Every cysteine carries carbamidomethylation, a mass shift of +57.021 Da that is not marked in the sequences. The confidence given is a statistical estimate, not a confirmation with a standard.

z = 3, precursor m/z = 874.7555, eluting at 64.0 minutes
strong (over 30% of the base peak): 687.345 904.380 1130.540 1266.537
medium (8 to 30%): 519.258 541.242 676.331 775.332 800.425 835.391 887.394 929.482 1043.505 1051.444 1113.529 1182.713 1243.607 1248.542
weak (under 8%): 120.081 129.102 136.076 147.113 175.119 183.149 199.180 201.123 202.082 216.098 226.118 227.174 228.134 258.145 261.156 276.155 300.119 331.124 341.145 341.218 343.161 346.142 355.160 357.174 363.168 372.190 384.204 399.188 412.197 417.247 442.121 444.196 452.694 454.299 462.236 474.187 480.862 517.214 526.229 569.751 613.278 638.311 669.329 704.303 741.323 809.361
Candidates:
#1 YPQEWAEFSQLISNELPAGWEK 98%
Modifications: none; Calculated monoisotopic mass: 2621.2438 Da; Precursor error: +0.3 ppm; Explained intensity: 77%; Cleavages seen: 15 of 21; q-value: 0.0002; Measured neutral mass: 2621.245 Da
Peak annotations: imm(F) at 120.08, y1-H2O at 129.10, imm(Y) at 136.08, y1 at 147.11, int. LI-CO at 199.18, int. IS at 201.12, int. SN at 202.08, int. SQ at 216.10, int. PQ at 226.12, int. LI at 227.17, y2-H2O at 258.15, y2 at 276.16, int. SNE at 331.12, int. PQE at 355.16, int. NEL at 357.17, int. PAGW at 412.20, y3 at 462.24, y4 at 519.26, int. PQEW at 541.24, y6-H2O at 669.33, y6 at 687.35, b5 at 704.30, b6 at 775.33, y7 at 800.43, b7 at 904.38, y8 at 929.48, y9 at 1043.51, b8 at 1051.44, y10-NH3 at 1113.53, y10 at 1130.54, y11 at 1243.61, b10-H2O at 1248.54, b10 at 1266.54

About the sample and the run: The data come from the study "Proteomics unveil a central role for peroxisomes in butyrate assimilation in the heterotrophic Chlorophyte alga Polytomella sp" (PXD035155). The biological source of the sample is Polytomella sp. SAG 198.80. Sample conditions: strain: SAG 198.80; material: cells; medium: HBP medium with butyrate (1 gC/L); time: exponential growth phase. Enzymatic digestion was performed using trypsin. Analysis was carried out on Q Exactive HF.